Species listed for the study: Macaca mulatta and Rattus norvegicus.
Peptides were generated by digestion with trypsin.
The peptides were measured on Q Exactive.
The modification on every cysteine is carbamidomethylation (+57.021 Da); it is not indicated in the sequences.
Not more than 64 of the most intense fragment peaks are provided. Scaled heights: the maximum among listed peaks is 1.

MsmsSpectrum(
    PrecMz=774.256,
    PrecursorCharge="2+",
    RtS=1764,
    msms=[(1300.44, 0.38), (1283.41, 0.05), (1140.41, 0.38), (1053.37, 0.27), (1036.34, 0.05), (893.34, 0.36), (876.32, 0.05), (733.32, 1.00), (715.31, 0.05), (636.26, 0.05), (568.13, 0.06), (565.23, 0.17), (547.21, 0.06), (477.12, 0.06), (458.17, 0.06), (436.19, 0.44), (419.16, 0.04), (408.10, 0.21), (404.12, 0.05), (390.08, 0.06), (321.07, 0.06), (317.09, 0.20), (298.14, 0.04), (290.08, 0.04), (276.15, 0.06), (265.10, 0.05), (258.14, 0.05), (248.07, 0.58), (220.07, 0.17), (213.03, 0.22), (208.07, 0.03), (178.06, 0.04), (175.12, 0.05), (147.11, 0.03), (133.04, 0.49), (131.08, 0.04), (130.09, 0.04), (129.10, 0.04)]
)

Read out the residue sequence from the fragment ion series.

The precursor ion at m/z 774.256 carries charge 2+, so its neutral mass is 1546.497 Da.

From a start of water plus a proton (19.018), the y ions read from the C-terminal end:
y1 147.11: +128.09 = K
y2 276.15: +129.04 = E
y3 436.19: +160.04 = C(+57.02)
y4 565.23: +129.04 = E
y5 636.26: +71.03 = A
y6 733.32: +97.06 = P
y7 893.34: +160.02 = C(+57.02)
y8 1053.37: +160.03 = C(+57.02)
y9 1140.41: +87.04 = S
y10 1300.44: +160.03 = C(+57.02)
MH+ - last y ion: 247.06 = a gap that could be C(+57.02) + S

b series from the N-terminal end, starting value H+ (1.007):
b2 248.07: +247.06 = a gap that could be C(+57.02) + S
b3 408.10: +160.03 = C(+57.02)

Combined: <gap 247.06>CSCCPAECEK. These steps give only the mass of each gap.

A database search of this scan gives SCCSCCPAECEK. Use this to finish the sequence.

The gap of 247.06 is SC(+57.02), calculated 247.063.
Whole peptide: calculated 1546.498 Da, measured 1546.497.

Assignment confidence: 99%
Interpreted peaks: [(129.10, "y1-H2O"), (130.09, "y1-NH3"), (133.04, "imm. C(cam)"), (147.11, "y1"), (220.07, "a2"), (248.07, "b2"), (258.14, "y2-H2O"), (276.15, "y2"), (290.08, "EC internal"), (298.14, "PAE internal"), (321.07, "CC internal"), (390.08, "b3-H2O"), (408.10, "b3"), (436.19, "y3"), (458.17, "CPAE internal"), (477.12, "b4-H2O"), (547.21, "y4-H2O"), (565.23, "y4"), (568.13, "CCSC internal"), (636.26, "y5"), (715.31, "y6-H2O"), (733.32, "y6"), (876.32, "y7-NH3"), (893.34, "y7"), (1036.34, "y8-NH3"), (1053.37, "y8"), (1140.41, "y9"), (1283.41, "y10-NH3"), (1300.44, "y10")]